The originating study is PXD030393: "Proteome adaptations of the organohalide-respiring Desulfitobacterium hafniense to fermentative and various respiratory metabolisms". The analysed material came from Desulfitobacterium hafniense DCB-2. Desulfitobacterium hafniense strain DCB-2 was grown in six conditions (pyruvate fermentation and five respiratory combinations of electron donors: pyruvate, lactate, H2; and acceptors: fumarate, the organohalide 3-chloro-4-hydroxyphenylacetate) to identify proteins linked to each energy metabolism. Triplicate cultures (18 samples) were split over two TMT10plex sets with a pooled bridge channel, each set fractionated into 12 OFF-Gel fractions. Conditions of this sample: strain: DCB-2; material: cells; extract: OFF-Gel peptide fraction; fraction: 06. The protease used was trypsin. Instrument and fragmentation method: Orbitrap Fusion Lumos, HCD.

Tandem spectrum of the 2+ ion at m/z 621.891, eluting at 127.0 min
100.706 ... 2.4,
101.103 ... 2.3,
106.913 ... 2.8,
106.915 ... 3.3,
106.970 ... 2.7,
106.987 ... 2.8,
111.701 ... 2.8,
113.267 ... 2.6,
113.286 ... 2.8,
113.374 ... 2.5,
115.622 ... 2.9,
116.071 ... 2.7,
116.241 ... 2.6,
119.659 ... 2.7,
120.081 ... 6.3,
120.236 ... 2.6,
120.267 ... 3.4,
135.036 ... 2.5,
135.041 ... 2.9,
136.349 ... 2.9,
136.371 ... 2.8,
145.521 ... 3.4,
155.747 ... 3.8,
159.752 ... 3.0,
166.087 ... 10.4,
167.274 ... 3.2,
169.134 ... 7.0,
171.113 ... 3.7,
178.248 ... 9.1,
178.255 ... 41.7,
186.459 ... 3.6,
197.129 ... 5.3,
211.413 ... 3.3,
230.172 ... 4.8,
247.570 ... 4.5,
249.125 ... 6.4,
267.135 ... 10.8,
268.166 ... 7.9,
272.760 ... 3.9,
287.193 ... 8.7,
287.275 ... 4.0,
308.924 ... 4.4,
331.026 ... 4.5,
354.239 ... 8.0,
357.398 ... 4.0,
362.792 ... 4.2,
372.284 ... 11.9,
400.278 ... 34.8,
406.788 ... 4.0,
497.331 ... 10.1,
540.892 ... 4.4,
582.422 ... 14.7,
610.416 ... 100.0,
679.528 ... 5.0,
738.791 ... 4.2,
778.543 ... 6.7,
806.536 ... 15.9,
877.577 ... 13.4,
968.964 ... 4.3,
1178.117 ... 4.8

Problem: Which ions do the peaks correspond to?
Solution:
166.09 → y1 +F
267.14 → y2 +T
287.19 → b1 +(+229.16)-G
400.28 → b2 +I
497.33 → b3 +P
610.42 → b4 +L
806.54 → b6 +PV
877.58 → b7 +A
249.13 → y2-H2O
372.28 → a2
582.42 → a4
778.54 → a6
169.13 → internal-PV-CO
171.11 → internal-VA
197.13 → internal-PV
268.17 → internal-PVA
120.08 → Imm-F
230.17 → whole tag

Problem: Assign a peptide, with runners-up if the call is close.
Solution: (+229.16)-GIPLPVAVTF (very high)

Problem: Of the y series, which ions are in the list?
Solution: y1 and y2.

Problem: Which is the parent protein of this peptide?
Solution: Permease (Dhaf_0047, B8FY11), residues 300 to 309.

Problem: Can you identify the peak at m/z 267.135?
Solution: Ion y2 is the peak at m/z 267.135: the last 2 residues (TF), charge 1+.

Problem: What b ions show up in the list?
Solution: b1, b2, b3, b4, b6 and b7.